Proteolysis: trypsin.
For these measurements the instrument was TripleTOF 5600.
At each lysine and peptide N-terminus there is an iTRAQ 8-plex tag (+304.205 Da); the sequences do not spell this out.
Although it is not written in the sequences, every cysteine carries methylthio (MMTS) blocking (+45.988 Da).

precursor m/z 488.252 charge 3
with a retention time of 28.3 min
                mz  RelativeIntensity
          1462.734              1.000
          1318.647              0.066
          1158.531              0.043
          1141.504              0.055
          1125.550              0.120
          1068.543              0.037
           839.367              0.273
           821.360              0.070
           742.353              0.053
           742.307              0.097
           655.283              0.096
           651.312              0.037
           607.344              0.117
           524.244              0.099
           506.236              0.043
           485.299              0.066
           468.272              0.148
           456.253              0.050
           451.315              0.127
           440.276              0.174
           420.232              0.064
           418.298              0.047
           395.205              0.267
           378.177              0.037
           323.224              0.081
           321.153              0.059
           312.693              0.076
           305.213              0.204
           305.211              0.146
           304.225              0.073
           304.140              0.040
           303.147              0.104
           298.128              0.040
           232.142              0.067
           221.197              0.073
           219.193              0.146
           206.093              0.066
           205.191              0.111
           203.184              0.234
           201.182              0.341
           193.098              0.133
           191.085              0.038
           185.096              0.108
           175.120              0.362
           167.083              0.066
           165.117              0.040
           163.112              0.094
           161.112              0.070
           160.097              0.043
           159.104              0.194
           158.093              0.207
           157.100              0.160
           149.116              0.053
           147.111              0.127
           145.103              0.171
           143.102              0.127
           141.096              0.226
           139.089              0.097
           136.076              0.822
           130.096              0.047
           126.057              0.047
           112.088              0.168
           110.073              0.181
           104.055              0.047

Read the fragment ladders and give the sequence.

Given a precursor m/z of 488.252 and a charge of 3+, the neutral mass equals 1461.734 Da.

y ladder, starting at 19.018 for water plus a proton, read from the C-terminus:
y1 175.120: +156.102 = R
y3 395.205: +220.085 = a gap consistent with G + Y
y4 524.244: +129.039 = E
y5 655.283: +131.039 = M
y6 742.307: +87.024 = S
y7 839.367: +97.060 = P
Gap from the last y ion to MH+: 623.37 = a gap consistent with R + Y, after taking off the terminal +304.21

Take a proton (1.007) as the start and read the b series from the N-terminus:
b1 468.272: +467.265 = Y with the terminal +304.21
b 1068.543: +600.271 = unidentified residues
b 1125.550: +57.007 = G
Gap from the last b ion to MH+ - H2O: 319.18 = a gap consistent with R + Y

The complement of y 839.367 lies 156.11 from b 468.272: R
The complement of y 175.120 lies 163.08 from b 1125.550: Y

The peptide assignment is YRPSMEGYR, for which the calculated mass is 1461.734 Da.

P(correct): 99%
Marked peaks:
* 104.055 = imm. M
* 112.088 = imm. R-NH3
* 136.076 = imm. Y
* 158.093 = y1-NH3
* 175.120 = y1
* 305.211 = intact tag
* 312.693 = b2^2+
* 321.153 = y2-NH3
* 378.177 = y3-NH3
* 395.205 = y3
* 440.276 = a1
* 468.272 = b1
* 506.236 = y4-H2O
* 524.244 = y4
* 607.344 = b2-NH3
* 655.283 = y5
* 742.307 = y6
* 821.360 = y7-H2O
* 839.367 = y7
* 1068.543 = b6
* 1125.550 = b7
* 1462.734 = parent